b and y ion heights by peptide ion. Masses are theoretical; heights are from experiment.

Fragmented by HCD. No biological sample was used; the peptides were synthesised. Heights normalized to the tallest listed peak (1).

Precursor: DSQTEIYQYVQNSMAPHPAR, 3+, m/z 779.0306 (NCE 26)
175.119 (0.05) <y1>
203.066 (0.08) <b2>
240.638 (0.02) <y4++>
289.164 (0.07) <y5++>
324.682 (0.06) <y6++>
331.125 (0.09) <b3>
343.209 (0.22) <y3>
390.203 (0.02) <y7++>
432.173 (0.17) <b4>
433.719 (0.02) <y8++>
480.268 (0.02) <y4>
490.740 (0.04) <y9++>
554.769 (0.10) <y10++>
561.215 (0.14) <b5>
577.320 (0.29) <y5>
604.304 (0.10) <y11++>
648.358 (0.14) <y6>
674.299 (0.10) <b6>
685.835 (0.20) <y12++>
749.865 (0.21) <y13++>
779.398 (1.00) <y7>
831.396 (0.81) <y14++>
837.362 (0.03) <b7>
866.430 (0.07) <y8>
887.938 (0.59) <y15++>
952.460 (0.38) <y16++>
965.421 (0.01) <b8>
980.473 (0.11) <y9>
1002.983 (0.62) <y17++>
1067.013 (0.07) <y18++>
1108.532 (0.12) <y10>
1128.484 (0.02) <b9>
1207.600 (0.04) <y11>
1370.663 (0.02) <y12>

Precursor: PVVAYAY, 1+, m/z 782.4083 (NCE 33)
182.081 (0.05) <y1>
197.128 (1.00) <b2>
253.118 (0.10) <y2>
296.197 (0.94) <b3>
367.234 (0.87) <b4>
416.182 (0.05) <y3>
487.219 (0.01) <y4>
530.297 (0.21) <b5>
601.334 (0.10) <b6>

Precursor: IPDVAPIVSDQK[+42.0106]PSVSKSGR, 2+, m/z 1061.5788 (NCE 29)
175.119 (0.04) <y1>
211.144 (0.17) <b2>
232.140 (0.04) <y2>
319.172 (0.17) <y3>
326.171 (0.34) <b3>
425.239 (0.38) <b4>
447.267 (0.04) <y4>
496.277 (0.71) <b5>
534.299 (0.26) <y5>
593.329 (0.16) <b6>
659.341 (0.03) <y12++>
706.413 (0.16) <b7>
708.876 (0.11) <y13++>
805.482 (0.20) <b8>
813.944 (1.00) <y15++>
817.453 (0.93) <y8>
849.463 (0.44) <y16++>
898.997 (0.24) <y17++>
956.510 (0.14) <y18++>
987.558 (0.18) <y9>
1005.037 (0.36) <y19++>
1007.541 (0.13) <b10>
1115.617 (0.47) <y10>
1135.599 (0.03) <b11>
1230.644 (0.18) <y11>
1305.705 (0.05) <b12>
1317.676 (0.63) <y12>
1416.744 (0.34) <y13>
1529.828 (0.05) <y14>
1626.881 (0.96) <y15>
1697.918 (0.17) <y16>

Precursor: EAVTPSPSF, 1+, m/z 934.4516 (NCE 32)
201.087 (0.11) <b2>
253.118 (0.09) <y2>
300.155 (0.10) <b3>
350.171 (1.00) <y3>
401.203 (0.07) <b4>
437.203 (0.15) <y4>
534.256 (0.30) <y5>
635.304 (0.09) <y6>

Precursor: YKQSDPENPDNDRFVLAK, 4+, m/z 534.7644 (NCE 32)
147.113 (0.23) <y1>
218.150 (0.20) <y2>
292.166 (0.14) <b2>
311.645 (0.12) <b5++>
331.234 (0.09) <y3>
360.172 (0.09) <b6++>
367.240 (0.03) <y6++>
392.212 (0.23) <y10+++>
420.224 (0.09) <b3>
424.693 (0.03) <b7++>
481.775 (0.17) <y8++>
505.591 (0.14) <y13+++>
507.256 (0.11) <b4>
539.288 (0.14) <y9++>
577.371 (0.02) <y5>
587.814 (1.00) <y10++>
622.283 (0.52) <b5>
644.836 (0.56) <y11++>
658.329 (0.03) <y17+++>
709.357 (0.14) <y12++>
719.336 (0.03) <b6>
757.884 (0.12) <y13++>
848.378 (0.16) <b7>
962.542 (0.02) <y8>
1077.569 (0.03) <y9>
1174.621 (0.03) <y10>

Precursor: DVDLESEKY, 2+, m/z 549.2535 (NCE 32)
182.081 (0.89) <y1>
215.103 (0.46) <b2>
310.176 (0.33) <y2>
330.130 (0.40) <b3>
439.219 (0.11) <y3>
443.214 (0.05) <b4>
526.251 (0.28) <y4>
655.293 (0.30) <y5>
768.377 (0.29) <y6>
883.404 (1.00) <y7>

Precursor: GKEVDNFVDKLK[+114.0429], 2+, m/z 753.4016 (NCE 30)
186.124 (0.72) <b2>
261.156 (1.00) <y1>
315.166 (0.53) <b3>
374.240 (0.58) <y2>
414.235 (0.36) <b4>
502.335 (0.42) <y3>
529.262 (0.38) <b5>
617.362 (0.57) <y4>
643.305 (0.14) <b6>
716.430 (0.53) <y5>
724.891 (0.26) <y11++>
790.373 (0.13) <b7>
889.441 (0.14) <b8>
977.541 (0.49) <y7>
1004.468 (0.23) <b9>
1092.568 (0.55) <y8>
1132.563 (0.13) <b10>
1191.637 (0.35) <y9>
1245.647 (0.29) <b11>
1320.679 (0.30) <y10>

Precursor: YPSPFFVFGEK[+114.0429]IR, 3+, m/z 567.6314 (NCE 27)
175.119 (0.07) <y1>
261.123 (0.09) <b2>
265.674 (0.01) <y3++>
288.203 (0.12) <y2>
330.195 (0.04) <y4++>
348.155 (0.04) <b3>
358.706 (0.14) <y5++>
432.240 (0.52) <y6++>
481.775 (0.05) <y7++>
530.341 (0.18) <y3>
592.277 (0.17) <b5>
628.843 (0.02) <y9++>
659.383 (0.21) <y4>
677.369 (0.19) <y10++>
707.346 (0.01) <b11++>
716.405 (1.00) <y5>
720.885 (0.20) <y11++>
739.345 (0.56) <b6>
769.412 (0.19) <y12++>
838.413 (0.51) <b7>
863.473 (0.75) <y6>
962.542 (0.09) <y7>
985.482 (0.04) <b8>
1042.503 (0.03) <b9>
1109.610 (0.05) <y8>
1171.546 (0.02) <b10>

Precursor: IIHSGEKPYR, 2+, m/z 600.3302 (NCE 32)
175.119 (0.04) <y1>
227.175 (0.02) <b2>
338.182 (0.01) <y2>
364.234 (0.16) <b3>
418.717 (0.03) <y7++>
435.235 (0.06) <y3>
451.266 (0.03) <b4>
487.246 (1.00) <y8++>
543.788 (0.17) <y9++>
563.330 (0.08) <y4>
637.330 (0.01) <b6>
692.373 (0.02) <y5>
749.394 (0.17) <y6>
765.425 (0.02) <b7>
836.426 (0.42) <y7>
973.485 (0.24) <y8>

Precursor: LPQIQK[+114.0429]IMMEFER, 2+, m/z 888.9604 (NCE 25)
175.119 (0.07) <y1>
211.144 (0.06) <b2>
339.203 (0.15) <b3>
451.230 (0.07) <y3>
452.287 (0.13) <b4>
580.273 (0.09) <y4>
580.345 (0.10) <b5>
711.313 (0.12) <y5>
719.863 (0.05) <y10++>
783.892 (0.26) <y11++>
822.483 (0.10) <b6>
832.418 (1.00) <y12++>
842.354 (0.21) <y6>
935.567 (0.10) <b7>
955.438 (0.19) <y7>
1066.608 (0.08) <b8>
1197.575 (0.22) <y8>
1325.634 (0.23) <y9>
1438.718 (0.15) <y10>
1566.777 (0.09) <y11>
1602.802 (0.04) <b12>

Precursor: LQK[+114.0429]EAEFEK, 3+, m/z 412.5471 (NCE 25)
147.113 (0.38) <y1>
212.116 (0.05) <y3++>
242.150 (0.63) <b2>
242.648 (0.15) <b3++>
276.155 (0.24) <y2>
276.637 (0.02) <y4++>
307.169 (0.15) <b4++>
312.155 (0.07) <y5++>
342.687 (0.08) <b5++>
407.209 (0.07) <b6++>
423.224 (1.00) <y3>
480.743 (0.02) <b7++>
484.288 (0.09) <b3>
497.746 (1.00) <y7++>
545.264 (0.02) <b8++>
552.266 (0.90) <y4>
613.330 (0.08) <b4>
623.304 (0.98) <y5>
684.367 (0.07) <b5>
752.346 (0.48) <y6>
813.410 (0.05) <b6>

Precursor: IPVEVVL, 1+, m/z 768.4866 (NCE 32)
211.144 (0.31) <b2>
231.170 (0.08) <y2>
310.213 (0.19) <b3>
439.255 (1.00) <b4>
459.281 (0.02) <y4>
538.324 (0.70) <b5>
637.392 (0.27) <b6>
655.403 (0.11) <y6>

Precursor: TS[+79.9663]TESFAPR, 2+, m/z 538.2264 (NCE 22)
175.119 (0.05) <y1>
269.053 (0.25) <b2>
272.172 (0.52) <y2>
343.209 (0.63) <y3>
404.203 (0.07) <y7++>
490.277 (0.49) <y4>
499.144 (0.14) <b4>
577.309 (1.00) <y5>
586.176 (0.03) <b5>
706.352 (0.48) <y6>
804.281 (0.04) <b7>
807.400 (0.42) <y7>
974.398 (0.06) <y8>

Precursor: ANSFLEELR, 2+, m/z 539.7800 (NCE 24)
175.119 (0.08) <y1>
186.087 (0.58) <b2>
273.119 (0.24) <b3>
288.203 (0.13) <y2>
330.190 (0.03) <y5++>
403.724 (0.03) <y6++>
417.246 (0.18) <y3>
420.188 (0.05) <b4>
447.240 (0.07) <y7++>
504.261 (0.07) <y8++>
533.272 (0.04) <b5>
546.288 (0.68) <y4>
659.372 (1.00) <y5>
662.314 (0.01) <b6>
806.441 (0.44) <y6>
893.473 (0.78) <y7>
1007.516 (0.02) <y8>